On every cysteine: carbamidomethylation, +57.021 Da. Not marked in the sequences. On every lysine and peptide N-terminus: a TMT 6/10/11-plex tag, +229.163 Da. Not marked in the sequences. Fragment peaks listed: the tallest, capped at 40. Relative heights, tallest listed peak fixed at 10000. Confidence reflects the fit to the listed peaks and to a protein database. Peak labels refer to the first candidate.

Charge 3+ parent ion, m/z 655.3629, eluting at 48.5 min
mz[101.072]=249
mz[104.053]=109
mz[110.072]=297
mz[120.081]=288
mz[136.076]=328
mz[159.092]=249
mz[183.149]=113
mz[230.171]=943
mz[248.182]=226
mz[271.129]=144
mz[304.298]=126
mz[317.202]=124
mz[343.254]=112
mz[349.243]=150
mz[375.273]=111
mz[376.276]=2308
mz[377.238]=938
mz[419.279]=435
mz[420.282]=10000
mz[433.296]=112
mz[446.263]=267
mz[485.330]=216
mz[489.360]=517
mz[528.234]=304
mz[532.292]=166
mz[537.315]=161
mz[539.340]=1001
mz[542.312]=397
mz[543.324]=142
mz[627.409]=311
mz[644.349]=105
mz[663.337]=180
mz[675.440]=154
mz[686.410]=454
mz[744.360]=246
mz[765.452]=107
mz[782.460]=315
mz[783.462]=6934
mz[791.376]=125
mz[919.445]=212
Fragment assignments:
376.276 → y1+ +K
489.360 → y2+ +I
675.440 → y3+ +W
532.292 → b3+ +TNS
663.337 → b4+ +M
919.445 → b6+ +QQ
101.072 → imm Q
104.053 → imm M
159.092 → imm W
230.171 → tag ion
Ranked matches:
1. TNSMQQLEQWIK, 90%
Theoretical neutral mass: 1963.0603 Da | Bonds covered: 6 of 11

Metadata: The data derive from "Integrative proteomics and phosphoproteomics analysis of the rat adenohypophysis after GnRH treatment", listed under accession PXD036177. The origin of the sample is Rattus norvegicus. The sample: material: adenohypophysis; multiplexed conditions: negative control and GnRH (gonadorelin) treated. Enzyme: trypsin. Instrument: Q Exactive HF (fragmentation by HCD).